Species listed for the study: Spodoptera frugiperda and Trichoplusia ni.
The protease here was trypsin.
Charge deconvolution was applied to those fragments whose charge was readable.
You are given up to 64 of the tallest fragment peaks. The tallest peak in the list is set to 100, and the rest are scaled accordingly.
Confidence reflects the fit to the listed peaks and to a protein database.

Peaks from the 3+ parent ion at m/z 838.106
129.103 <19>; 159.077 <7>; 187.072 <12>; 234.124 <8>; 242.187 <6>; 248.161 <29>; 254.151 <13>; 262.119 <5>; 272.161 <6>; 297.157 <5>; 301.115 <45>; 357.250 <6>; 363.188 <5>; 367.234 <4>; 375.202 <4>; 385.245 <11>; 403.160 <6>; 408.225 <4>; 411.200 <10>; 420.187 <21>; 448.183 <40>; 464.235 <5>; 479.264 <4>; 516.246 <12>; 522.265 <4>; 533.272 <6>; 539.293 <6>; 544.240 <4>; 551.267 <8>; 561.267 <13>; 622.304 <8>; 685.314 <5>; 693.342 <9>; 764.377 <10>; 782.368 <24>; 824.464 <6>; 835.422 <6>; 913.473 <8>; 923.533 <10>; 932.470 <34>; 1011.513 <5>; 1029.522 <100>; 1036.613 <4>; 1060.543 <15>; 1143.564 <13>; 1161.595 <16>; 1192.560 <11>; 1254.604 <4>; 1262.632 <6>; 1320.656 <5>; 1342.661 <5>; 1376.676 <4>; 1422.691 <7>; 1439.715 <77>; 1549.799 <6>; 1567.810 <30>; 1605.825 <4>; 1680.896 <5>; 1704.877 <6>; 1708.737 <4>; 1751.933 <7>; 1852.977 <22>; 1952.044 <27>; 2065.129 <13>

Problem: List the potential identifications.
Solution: {"DANFIVTAIKPAQNPPAAAASTN(deam)TK": "very strong"}

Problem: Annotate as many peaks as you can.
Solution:
m/z 129.103: y1-H2O
m/z 159.077: a2
m/z 187.072: b2
m/z 234.124: int NF-CO
m/z 242.187: int IK
m/z 248.161: y2
m/z 254.151: int VTA-H2O
m/z 262.119: int NF
m/z 272.161: int VTA
m/z 297.157: int PAQ
m/z 301.115: b3
m/z 363.188: y3
m/z 375.202: int NFI
m/z 385.245: int IVTA
m/z 408.225: int PPAAA
m/z 411.200: int PAQN
m/z 420.187: a4
m/z 448.183: b4
m/z 464.235: y4
m/z 479.264: int PPAAAA
m/z 533.272: a5
m/z 544.240: b5-NH3
m/z 551.267: y5
m/z 561.267: b5
m/z 622.304: y6
m/z 693.342: y7
m/z 764.377: y8
m/z 835.422: y9
m/z 932.470: y10
m/z 1011.513: y11-H2O
m/z 1029.522: y11
m/z 1143.564: y12
m/z 1254.604: y13-NH3
m/z 1342.661: y14
m/z 1422.691: y15-NH3
m/z 1439.715: y15
m/z 1549.799: y16-H2O
m/z 1567.810: y16
m/z 1680.896: y17
m/z 1751.933: y18
m/z 1852.977: y19
m/z 1952.044: y20
m/z 2065.129: y21

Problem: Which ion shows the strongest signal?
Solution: m/z 1029.522 is identified as y11, representing the last 11 residues (PPAAAASTNTK), charge 1+.

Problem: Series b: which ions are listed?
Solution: b2, b3, b4 and b5.

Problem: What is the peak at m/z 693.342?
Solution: The ion at m/z 693.342 is y7, corresponding to the last 7 residues (AASTNTK), charge 1+.